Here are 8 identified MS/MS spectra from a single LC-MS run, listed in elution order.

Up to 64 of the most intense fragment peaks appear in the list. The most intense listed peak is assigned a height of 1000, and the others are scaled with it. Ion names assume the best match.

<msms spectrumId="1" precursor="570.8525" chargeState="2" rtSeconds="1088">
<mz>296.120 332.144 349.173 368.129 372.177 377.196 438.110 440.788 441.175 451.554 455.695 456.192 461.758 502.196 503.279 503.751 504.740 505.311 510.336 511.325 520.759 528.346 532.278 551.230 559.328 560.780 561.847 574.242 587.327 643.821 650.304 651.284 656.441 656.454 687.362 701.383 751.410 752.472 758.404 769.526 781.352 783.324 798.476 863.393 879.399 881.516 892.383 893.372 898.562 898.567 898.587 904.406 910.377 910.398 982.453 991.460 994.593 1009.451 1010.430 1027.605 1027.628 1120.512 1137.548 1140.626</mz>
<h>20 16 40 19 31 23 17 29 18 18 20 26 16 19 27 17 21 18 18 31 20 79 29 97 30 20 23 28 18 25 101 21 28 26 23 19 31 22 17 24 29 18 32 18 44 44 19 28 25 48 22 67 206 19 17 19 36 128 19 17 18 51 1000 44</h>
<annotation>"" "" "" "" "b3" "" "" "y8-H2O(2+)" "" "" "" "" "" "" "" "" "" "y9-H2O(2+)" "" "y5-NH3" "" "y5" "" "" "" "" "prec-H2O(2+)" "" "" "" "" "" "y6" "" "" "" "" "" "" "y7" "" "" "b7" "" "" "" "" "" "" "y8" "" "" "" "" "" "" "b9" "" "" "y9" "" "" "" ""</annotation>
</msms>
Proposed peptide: IEELKGKPVK, probable

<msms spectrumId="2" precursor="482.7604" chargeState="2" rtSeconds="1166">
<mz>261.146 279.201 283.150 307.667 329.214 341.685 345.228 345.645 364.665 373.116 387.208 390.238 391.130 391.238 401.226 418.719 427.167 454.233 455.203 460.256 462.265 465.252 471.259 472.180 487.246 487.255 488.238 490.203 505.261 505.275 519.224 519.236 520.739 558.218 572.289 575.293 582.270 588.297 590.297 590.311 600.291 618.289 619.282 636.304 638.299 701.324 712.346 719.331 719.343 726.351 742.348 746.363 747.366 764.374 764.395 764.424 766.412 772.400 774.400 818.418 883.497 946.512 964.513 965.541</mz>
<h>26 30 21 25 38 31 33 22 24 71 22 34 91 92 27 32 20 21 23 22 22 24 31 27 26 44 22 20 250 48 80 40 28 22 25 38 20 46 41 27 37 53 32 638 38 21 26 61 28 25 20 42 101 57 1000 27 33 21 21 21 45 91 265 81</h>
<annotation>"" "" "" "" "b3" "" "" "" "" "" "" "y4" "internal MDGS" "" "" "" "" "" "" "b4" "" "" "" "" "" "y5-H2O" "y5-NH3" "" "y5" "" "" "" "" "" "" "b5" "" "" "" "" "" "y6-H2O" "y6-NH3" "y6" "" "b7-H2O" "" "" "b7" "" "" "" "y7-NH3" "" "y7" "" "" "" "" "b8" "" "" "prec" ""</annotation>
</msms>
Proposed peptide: SLKMDGSVK, confident

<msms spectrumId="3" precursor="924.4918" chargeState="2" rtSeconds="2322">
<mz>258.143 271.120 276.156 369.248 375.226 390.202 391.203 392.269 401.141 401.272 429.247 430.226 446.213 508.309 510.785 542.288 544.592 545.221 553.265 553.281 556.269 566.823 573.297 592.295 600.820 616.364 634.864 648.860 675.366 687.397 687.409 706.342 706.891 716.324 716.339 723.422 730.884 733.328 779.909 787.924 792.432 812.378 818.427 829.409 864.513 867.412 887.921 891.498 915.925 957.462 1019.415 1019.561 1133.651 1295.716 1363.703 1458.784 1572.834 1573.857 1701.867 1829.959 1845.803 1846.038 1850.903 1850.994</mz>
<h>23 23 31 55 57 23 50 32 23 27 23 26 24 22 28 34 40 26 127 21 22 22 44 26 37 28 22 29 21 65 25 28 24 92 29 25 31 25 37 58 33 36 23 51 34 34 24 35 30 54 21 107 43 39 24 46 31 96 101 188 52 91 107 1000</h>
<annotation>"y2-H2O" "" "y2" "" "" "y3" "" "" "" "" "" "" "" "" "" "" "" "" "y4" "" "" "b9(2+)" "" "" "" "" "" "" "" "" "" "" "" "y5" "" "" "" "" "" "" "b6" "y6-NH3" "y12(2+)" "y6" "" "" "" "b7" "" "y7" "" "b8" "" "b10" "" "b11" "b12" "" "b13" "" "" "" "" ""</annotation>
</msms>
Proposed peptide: LVRPYYVQLYYNEK, confident

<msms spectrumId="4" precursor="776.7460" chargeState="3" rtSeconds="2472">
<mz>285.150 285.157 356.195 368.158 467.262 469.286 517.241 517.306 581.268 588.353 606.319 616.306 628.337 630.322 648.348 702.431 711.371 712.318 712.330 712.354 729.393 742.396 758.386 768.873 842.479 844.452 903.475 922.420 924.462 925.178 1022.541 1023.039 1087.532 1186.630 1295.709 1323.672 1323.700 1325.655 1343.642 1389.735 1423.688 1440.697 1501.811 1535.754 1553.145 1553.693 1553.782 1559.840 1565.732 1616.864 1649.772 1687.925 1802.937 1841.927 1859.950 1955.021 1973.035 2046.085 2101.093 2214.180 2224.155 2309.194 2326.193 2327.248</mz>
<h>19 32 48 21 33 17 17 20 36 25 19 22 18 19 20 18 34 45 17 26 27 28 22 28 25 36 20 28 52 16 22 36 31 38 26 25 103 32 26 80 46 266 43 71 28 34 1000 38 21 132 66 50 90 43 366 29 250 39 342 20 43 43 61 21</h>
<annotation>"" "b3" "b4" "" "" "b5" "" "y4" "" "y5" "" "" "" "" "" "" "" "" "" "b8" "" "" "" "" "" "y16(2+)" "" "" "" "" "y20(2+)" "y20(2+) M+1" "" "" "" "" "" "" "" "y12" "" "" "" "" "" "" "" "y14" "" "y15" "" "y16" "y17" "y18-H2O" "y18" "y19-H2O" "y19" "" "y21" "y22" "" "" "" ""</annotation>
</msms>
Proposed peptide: NLGALGDAGGITTNDEKLAQTIR, confident

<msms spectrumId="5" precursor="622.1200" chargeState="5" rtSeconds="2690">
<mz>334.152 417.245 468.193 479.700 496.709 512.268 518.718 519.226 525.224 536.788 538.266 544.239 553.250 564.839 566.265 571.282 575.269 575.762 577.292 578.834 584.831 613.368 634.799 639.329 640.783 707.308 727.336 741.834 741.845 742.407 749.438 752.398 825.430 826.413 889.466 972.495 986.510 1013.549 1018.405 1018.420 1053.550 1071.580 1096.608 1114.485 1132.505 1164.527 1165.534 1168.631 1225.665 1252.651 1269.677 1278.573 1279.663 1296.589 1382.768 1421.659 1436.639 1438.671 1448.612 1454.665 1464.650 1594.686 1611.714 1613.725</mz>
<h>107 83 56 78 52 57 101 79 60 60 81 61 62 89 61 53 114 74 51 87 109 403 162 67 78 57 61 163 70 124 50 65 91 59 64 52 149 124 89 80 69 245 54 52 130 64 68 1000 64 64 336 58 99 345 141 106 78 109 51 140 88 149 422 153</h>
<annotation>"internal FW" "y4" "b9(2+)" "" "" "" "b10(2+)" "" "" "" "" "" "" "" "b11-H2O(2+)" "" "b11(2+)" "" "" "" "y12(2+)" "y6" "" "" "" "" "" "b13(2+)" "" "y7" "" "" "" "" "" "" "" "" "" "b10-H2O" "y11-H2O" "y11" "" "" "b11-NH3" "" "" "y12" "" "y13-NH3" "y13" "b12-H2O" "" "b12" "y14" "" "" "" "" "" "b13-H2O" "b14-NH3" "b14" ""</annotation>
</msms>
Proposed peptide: NNGGGHFNHTLFWEILTPGGSKEPVGNVK, probable

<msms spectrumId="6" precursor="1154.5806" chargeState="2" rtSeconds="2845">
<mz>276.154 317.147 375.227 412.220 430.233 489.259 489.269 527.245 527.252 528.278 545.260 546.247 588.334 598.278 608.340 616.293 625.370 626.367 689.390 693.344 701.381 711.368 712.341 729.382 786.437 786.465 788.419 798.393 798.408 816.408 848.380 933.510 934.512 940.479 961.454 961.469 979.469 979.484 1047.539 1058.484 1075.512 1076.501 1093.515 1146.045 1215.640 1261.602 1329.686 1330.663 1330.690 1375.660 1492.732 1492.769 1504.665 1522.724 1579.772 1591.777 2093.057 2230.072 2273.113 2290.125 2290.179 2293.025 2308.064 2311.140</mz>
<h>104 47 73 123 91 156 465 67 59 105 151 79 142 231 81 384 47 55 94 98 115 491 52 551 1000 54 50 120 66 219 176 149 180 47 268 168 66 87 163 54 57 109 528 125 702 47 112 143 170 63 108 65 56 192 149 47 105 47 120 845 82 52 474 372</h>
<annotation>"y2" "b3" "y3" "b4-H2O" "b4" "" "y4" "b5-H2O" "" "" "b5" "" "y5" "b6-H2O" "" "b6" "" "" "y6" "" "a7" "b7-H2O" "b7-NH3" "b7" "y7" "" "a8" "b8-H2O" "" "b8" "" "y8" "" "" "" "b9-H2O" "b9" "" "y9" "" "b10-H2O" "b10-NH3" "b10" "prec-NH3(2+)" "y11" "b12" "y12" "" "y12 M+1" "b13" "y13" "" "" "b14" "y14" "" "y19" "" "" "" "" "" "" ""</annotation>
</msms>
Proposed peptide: SQTIDALSYNPANFPTVNVEK, confident

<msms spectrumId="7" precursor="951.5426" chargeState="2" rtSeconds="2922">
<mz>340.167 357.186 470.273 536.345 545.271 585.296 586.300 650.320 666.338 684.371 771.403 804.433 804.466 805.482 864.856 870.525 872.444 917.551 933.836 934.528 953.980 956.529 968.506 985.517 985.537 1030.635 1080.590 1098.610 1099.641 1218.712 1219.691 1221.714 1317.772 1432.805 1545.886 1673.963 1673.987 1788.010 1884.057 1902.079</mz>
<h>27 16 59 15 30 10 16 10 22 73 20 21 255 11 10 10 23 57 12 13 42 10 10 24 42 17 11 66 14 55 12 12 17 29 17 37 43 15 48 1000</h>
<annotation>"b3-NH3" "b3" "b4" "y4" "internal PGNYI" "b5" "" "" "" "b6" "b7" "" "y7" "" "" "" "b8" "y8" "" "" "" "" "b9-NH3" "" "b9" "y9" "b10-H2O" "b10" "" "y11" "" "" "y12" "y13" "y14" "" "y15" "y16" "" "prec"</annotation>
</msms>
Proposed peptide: NNKIDVSTLIPGNYILK, confident

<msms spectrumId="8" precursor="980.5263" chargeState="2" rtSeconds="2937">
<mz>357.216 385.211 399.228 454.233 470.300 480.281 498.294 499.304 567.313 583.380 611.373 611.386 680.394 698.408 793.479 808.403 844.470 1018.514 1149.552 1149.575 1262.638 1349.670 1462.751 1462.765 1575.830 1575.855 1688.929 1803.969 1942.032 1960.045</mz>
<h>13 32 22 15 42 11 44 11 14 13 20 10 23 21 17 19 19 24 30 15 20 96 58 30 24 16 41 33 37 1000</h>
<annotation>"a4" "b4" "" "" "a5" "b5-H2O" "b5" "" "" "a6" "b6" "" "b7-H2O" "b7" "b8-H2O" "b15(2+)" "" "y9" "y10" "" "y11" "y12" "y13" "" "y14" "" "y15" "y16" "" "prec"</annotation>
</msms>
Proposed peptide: VGDLIISLMDSNNKDVVK, confident

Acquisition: The sample originates from Chryseobacterium nematophagum. The protein sample was treated with trypsin for digestion. Recorded on timsTOF HT.